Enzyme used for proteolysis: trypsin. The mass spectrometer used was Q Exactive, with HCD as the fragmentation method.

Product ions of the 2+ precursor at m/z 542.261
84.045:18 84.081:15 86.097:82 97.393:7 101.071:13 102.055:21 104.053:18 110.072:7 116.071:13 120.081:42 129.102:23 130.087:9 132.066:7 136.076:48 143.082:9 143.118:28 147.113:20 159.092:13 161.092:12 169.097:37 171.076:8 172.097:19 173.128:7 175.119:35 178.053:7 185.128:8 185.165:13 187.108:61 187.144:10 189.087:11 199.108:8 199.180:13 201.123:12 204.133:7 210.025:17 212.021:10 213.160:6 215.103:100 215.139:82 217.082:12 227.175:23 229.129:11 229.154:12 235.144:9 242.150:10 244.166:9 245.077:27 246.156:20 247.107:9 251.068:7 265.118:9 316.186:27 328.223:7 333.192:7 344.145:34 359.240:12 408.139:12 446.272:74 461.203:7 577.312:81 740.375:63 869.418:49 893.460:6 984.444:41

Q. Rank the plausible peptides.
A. VDEYMSIAR
Estimated probability: 99%
Close rivals: nothing close

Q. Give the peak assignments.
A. 84.045 immonium E-H2O, 86.097 immonium L/I, 102.055 immonium E, 104.053 immonium M, 136.076 immonium Y, 173.128 internal SI-CO, 175.119 y1, 185.128 internal IA, 187.108 a2, 201.123 internal SI, 215.103 b2, 217.082 internal DE-CO, 229.129 y2-NH3, 245.077 internal DE, 246.156 y2, 344.145 b3, 359.240 y3, 408.139 internal DEY, 446.272 y4, 577.312 y5, 740.375 y6, 869.418 y7, 984.444 y8

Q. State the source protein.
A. Reticulon-like protein (PLOB_00039084, A0ABN8P7Y9), residues 257 to 265.

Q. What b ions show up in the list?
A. b2 and b3.

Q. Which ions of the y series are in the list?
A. y1, y2, y3, y4, y5, y6, y7 and y8.